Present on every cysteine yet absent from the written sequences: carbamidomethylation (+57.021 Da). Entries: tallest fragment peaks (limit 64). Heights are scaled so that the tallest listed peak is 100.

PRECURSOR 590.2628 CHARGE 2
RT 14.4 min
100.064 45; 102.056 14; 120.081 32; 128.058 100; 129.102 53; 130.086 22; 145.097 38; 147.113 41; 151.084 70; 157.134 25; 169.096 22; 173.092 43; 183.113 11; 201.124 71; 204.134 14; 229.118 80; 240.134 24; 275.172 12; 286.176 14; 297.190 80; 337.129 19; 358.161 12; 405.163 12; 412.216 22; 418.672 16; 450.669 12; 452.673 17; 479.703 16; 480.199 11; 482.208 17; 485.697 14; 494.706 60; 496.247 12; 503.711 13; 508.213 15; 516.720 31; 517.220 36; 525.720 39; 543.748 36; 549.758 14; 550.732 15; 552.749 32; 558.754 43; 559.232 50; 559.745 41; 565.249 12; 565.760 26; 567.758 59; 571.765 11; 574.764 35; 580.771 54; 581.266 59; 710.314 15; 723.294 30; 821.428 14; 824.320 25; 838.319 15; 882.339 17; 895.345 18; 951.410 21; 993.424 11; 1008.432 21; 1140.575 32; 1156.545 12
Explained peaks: imm E at 102.056, y1-H2O at 129.102, y1-NH3 at 130.086, y1 at 147.113, a2 at 201.124, y2 at 204.134, b2 at 229.118, y3 at 275.172, b3 at 358.161, y7 at 723.294, y9 at 951.410
Candidate: VEEVDAM[+15.9949]DAGK, very strong, 99%
Modifications: oxidation on M7 | Elemental formula: C47H78N12O21S | Theoretical neutral mass: 1178.5125 Da | Explained intensity: 19% | Source protein: Alpha-1,4 glucan phosphorylase (pygma, B5DG55) | Protein positions: 716-726 | Order not shown by the fragments: V1-E2, D5-D8

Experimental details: The biological material was derived from Salmo salar. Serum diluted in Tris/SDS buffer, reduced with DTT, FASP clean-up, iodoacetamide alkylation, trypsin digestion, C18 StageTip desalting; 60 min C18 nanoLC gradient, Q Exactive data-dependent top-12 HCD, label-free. Recorded for this sample: material: blood serum. The sample was digested using trypsin. Tandem mass spectra were obtained on Q Exactive by means of HCD fragmentation.